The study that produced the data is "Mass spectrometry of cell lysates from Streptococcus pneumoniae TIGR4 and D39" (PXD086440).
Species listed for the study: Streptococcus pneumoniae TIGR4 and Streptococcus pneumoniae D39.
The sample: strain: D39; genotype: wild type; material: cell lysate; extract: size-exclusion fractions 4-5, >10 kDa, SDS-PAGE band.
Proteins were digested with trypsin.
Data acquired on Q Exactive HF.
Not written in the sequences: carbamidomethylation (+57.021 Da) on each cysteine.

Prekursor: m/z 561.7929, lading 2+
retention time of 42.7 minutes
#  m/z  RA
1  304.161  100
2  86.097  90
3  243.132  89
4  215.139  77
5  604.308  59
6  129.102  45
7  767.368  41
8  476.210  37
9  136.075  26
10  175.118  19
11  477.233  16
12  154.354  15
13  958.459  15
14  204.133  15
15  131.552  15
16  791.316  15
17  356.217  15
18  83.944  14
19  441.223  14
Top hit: LELYKGDER (confident)
Modifications: none
Molecular formula: C49H79N13O17
Explained intensity: 77%
Bonds covered: 6 of 8
Protein: Peptide chain release factor 3 (prfC, Q04M39)
Location: 187-195
Taxon: Streptococcus pneumoniae
Neutral mass: 1121.571 Da
Matched peaks: y2 304.161 | immonium L/I 86.097 | b2 243.132 | a2 215.139 | y5 604.308 | y6 767.368 | y4 476.210 | immonium Y 136.075 | y1 175.118 | b3 356.217